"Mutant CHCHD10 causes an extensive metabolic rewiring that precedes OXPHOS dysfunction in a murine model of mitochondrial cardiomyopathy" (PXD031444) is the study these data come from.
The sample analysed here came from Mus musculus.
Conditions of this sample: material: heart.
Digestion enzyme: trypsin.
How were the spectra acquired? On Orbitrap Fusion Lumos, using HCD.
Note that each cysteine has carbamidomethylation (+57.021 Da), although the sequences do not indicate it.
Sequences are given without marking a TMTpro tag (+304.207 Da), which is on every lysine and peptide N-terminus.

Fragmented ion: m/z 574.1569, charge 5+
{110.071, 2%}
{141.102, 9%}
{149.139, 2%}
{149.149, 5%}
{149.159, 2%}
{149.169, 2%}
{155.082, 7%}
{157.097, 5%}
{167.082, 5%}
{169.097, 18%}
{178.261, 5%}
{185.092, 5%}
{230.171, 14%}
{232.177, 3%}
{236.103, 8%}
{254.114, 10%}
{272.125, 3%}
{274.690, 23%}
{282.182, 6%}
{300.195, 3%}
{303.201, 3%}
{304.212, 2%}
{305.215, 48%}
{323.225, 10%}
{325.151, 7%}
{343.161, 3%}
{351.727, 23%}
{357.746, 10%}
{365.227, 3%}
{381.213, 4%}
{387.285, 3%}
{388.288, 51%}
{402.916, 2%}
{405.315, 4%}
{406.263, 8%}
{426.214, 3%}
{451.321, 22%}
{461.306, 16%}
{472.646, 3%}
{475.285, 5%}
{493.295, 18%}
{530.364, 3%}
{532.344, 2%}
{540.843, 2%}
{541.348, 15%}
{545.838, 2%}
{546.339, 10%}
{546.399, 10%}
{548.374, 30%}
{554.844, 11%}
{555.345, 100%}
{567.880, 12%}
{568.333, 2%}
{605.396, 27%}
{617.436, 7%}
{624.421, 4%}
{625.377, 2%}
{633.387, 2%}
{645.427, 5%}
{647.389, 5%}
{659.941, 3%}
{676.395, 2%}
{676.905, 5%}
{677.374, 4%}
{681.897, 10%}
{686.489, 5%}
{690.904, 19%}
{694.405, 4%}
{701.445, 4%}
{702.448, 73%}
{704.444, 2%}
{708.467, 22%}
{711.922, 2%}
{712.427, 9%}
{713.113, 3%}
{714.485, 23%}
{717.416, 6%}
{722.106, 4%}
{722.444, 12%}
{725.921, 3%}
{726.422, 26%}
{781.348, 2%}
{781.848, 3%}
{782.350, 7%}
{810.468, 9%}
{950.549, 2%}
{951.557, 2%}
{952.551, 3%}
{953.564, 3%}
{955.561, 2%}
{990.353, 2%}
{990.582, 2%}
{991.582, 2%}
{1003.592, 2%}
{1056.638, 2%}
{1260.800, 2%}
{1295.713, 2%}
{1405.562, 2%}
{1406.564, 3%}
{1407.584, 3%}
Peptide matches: {"TSPSKPSSAPALKPGPK": 0.99}
Chemical formula: C105[13C]28H224N24[15N]8O35 | Monoisotopic mass: 2865.7434 Da | Intensity explained: 67% | Backbone bonds with an ion: 14 of 16 | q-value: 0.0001 | Protein: Microtubule-associated protein 4 (Map4, P27546) | Location: 759-775 | Species: Mus musculus | Residues the ladder does not order: P3-S4, P6-S7
Labelled peaks:
141.10	internal AP-CO
155.08	internal PG
157.10	internal SP-CO
167.08	internal SP-H2O
169.10	internal AP
185.09	internal SP
254.11	internal SPS-H2O
272.13	internal SPS
274.69	y2²⁺
282.18	internal PAL
303.20	y3²⁺
305.22	whole tag
343.16	internal PSSA
351.73	y4²⁺
406.26	b1
451.32	y1
472.65	y8³⁺
475.29	b2-H2O
493.30	b2
530.36	y2-H2O
546.34	b5-H2O²⁺
548.37	y2
555.35	b5²⁺
567.88	y5²⁺
605.40	y3
617.44	internal ALK
624.42	y6²⁺
647.39	b7²⁺
659.94	y7²⁺
677.37	b4
681.90	b8-H2O²⁺
690.90	b8²⁺
702.45	y4
708.47	y8²⁺
714.49	internal PALK
717.42	b9-H2O²⁺
722.44	b13³⁺
726.42	b9²⁺
810.47	b11²⁺